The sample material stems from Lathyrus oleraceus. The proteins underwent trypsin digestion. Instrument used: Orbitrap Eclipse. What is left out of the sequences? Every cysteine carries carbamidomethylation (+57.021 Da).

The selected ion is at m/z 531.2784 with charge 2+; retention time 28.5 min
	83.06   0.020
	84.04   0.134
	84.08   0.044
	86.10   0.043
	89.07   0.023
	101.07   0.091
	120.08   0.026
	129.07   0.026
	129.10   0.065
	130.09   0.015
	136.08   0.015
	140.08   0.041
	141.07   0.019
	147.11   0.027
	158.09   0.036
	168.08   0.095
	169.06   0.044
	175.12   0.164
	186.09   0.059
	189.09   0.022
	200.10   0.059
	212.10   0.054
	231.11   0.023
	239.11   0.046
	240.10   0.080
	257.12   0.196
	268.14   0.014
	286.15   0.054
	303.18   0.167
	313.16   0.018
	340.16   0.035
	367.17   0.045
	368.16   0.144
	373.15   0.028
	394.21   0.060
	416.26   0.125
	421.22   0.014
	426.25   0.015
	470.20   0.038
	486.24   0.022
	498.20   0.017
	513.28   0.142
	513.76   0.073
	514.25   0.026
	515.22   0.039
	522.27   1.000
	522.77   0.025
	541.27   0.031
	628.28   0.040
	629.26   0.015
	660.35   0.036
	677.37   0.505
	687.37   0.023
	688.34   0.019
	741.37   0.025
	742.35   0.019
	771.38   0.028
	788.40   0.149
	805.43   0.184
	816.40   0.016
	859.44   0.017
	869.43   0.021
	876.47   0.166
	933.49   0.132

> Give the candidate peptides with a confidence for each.
QGAQFNIQR
Confidence: 0.99
Runners-up: none close

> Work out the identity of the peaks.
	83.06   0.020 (?)
	84.04   0.134 (imm. Q-NH3)
	84.08   0.044 (?)
	86.10   0.043 (imm. L/I)
	89.07   0.023 (?)
	101.07   0.091 (a1)
	120.08   0.026 (imm. F)
	129.07   0.026 (int. GA)
	129.10   0.065 (?)
	130.09   0.015 (?)
	136.08   0.015 (?)
	140.08   0.041 (?)
	141.07   0.019 (?)
	147.11   0.027 (?)
	158.09   0.036 (a2)
	168.08   0.095 (b2-H2O)
	169.06   0.044 (b2-NH3)
	175.12   0.164 (y1)
	186.09   0.059 (b2)
	189.09   0.022 (?)
	200.10   0.059 (int. AQ)
	212.10   0.054 (?)
	231.11   0.023 (?)
	239.11   0.046 (b3-H2O)
	240.10   0.080 (b3-NH3)
	257.12   0.196 (b3)
	268.14   0.014 (?)
	286.15   0.054 (y2-NH3)
	303.18   0.167 (y2)
	313.16   0.018 (?)
	340.16   0.035 (?)
	367.17   0.045 (b4-H2O)
	368.16   0.144 (b4-NH3)
	373.15   0.028 (?)
	394.21   0.060 (?)
	416.26   0.125 (y3)
	421.22   0.014 (?)
	426.25   0.015 (?)
	470.20   0.038 (?)
	486.24   0.022 (?)
	498.20   0.017 (?)
	513.28   0.142 (y4-NH3)
	513.76   0.073 (?)
	514.25   0.026 (?)
	515.22   0.039 (b5-NH3)
	522.27   1.000 (precursor-H2O++)
	522.77   0.025 (precursor-NH3++)
	541.27   0.031 (?)
	628.28   0.040 (b6-H2O)
	629.26   0.015 (b6-NH3)
	660.35   0.036 (y5-NH3)
	677.37   0.505 (y5)
	687.37   0.023 (?)
	688.34   0.019 (?)
	741.37   0.025 (b7-H2O)
	742.35   0.019 (b7-NH3)
	771.38   0.028 (?)
	788.40   0.149 (y6-NH3)
	805.43   0.184 (y6)
	816.40   0.016 (?)
	859.44   0.017 (y7-NH3)
	869.43   0.021 (b8-H2O)
	876.47   0.166 (y7)
	933.49   0.132 (y8)

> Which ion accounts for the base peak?
m/z 522.27 is assigned as precursor-H2O++, that is, the whole peptide after loss of water.

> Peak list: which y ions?
y1, y2, y3, y5, y6, y7 and y8.

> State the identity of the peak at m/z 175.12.
Assignment for m/z 175.12: y1, i.e. the last residue (R), charge 1+.

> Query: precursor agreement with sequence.
Using the theoretical m/z of 531.2780, one obtains an error of +0.8 ppm.